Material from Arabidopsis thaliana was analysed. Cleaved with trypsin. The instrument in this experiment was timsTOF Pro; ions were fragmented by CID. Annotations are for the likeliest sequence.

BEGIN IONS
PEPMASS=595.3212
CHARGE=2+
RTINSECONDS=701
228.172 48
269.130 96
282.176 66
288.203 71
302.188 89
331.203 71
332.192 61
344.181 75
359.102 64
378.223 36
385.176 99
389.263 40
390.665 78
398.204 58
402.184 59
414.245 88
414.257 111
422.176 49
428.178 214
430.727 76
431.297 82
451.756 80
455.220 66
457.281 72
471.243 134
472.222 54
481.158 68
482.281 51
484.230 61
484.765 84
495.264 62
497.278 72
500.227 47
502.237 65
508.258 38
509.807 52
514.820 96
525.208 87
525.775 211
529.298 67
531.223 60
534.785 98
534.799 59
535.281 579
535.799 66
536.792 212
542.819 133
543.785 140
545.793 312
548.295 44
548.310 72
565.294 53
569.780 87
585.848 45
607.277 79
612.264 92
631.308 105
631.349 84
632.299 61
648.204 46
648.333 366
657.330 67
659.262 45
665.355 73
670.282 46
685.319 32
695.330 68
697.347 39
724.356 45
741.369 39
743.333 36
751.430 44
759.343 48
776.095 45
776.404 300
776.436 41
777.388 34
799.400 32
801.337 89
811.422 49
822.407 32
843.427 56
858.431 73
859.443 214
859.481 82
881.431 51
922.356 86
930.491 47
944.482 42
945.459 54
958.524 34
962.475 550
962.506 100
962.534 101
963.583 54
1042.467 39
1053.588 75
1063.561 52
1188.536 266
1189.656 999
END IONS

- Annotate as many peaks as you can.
  332.19 → y3 +ANK
648.33 → y6 +TNT
776.40 → y7 +Q
962.48 → y8 +W
545.79 → y9^2 +K
228.17 → b2 +VK
414.25 → b3 +W
858.43 → b7
631.31 → y6-NH3
945.46 → y8-NH3

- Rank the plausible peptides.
  VKWQTNTANK
Match confidence: highly likely

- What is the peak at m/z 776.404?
  The ion y7 gives the peak at m/z 776.404; it corresponds to the last 7 residues (QTNTANK), charge 1+.

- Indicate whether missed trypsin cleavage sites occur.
  n = 1; after K2.

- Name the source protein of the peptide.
  EP1-like glycoprotein 1 (At1g78820, Q9ZVA1), residues 126 to 135 (other genes whose proteins hold it: 7).

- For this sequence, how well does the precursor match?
  Since the calculated m/z is 595.3198, the error works out to +2.3 ppm.